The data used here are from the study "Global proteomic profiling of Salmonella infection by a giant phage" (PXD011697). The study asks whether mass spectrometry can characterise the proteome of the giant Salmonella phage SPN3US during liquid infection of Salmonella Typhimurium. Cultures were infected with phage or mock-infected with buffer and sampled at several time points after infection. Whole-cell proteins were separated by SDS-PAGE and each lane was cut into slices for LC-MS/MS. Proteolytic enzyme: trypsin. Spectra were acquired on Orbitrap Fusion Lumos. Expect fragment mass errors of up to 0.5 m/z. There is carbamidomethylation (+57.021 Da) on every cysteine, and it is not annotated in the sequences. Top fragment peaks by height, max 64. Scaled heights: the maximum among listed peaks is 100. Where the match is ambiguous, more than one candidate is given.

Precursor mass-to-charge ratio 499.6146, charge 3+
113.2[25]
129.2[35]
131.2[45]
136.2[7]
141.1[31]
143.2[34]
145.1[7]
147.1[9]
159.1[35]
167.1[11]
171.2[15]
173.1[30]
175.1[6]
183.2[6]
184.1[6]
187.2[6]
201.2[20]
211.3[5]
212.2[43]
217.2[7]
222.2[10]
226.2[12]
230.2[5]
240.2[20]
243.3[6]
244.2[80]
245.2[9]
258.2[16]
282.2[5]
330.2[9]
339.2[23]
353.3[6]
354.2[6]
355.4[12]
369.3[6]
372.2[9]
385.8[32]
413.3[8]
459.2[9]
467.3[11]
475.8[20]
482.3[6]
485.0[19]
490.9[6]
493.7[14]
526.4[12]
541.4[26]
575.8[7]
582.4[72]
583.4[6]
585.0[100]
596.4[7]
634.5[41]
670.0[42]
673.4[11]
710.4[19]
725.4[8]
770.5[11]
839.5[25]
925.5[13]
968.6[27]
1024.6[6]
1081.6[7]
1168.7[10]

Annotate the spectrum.
129.2 = y1-H2O, 131.2 = a2, 141.1 = b2-H2O, 147.1 = y1, 159.1 = b2, 212.2 = b3-H2O, 226.2 = y2-H2O, 230.2 = b3, 243.3 = y4++, 244.2 = y2, 354.2 = y3-H2O, 372.2 = y3, 467.3 = y4-H2O, 475.8 = y8-H2O++, 485.0 = y8++, 493.7 = parent-H2O+++, 541.4 = y9++, 575.8 = y10-H2O++, 582.4 = y5, 583.4 = y5 M+1, 585.0 = y10++, 634.5 = y11++, 670.0 = y12++, 710.4 = y6, 839.5 = y7, 968.6 = y8, 1081.6 = y9, 1168.7 = y10

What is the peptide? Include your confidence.
GTAVSLEEKPLQPK, probability 0.99

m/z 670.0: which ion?
mz=670.0; ion=y12++; description=the last 12 residues (AVSLEEKPLQPK), charge 2+

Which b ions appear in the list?
b2 and b3.

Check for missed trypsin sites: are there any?
It has none.

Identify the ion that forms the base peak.
Peak m/z 585.0 -> y10++: the last 10 residues (SLEEKPLQPK), charge 2+.